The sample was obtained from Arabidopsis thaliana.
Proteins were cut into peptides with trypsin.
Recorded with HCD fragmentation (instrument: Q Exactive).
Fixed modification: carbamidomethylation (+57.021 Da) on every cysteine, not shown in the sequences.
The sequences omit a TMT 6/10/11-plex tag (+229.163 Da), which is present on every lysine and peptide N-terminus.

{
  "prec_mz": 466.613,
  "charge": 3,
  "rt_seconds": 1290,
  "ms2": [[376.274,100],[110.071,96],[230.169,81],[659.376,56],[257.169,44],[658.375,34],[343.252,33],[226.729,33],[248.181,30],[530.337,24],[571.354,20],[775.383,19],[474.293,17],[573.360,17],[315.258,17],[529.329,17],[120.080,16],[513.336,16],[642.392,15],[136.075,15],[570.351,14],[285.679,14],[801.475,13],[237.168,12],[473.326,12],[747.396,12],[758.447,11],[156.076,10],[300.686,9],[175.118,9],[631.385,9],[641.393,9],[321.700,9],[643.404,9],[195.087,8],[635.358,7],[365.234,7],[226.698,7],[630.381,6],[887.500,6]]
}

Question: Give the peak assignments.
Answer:
imm. H	110.071
int. GH	195.087
tag ion	230.169
y2 2+	257.169
y3 2+	285.679
a1	315.258
b1	343.252
y1	376.274
y2	513.336
b2	529.329
y3	570.351
a3	630.381
y4	641.393
b3	658.375

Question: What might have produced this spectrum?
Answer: IWEVAGHK - confident

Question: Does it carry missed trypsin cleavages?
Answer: Zero.

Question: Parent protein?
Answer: Aldose 1-epimerase (At3g17940, A0A384KAZ8), residues 108 to 115.

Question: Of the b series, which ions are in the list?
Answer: b1, b2 and b3.

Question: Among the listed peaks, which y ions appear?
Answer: y1, y2, y3 and y4.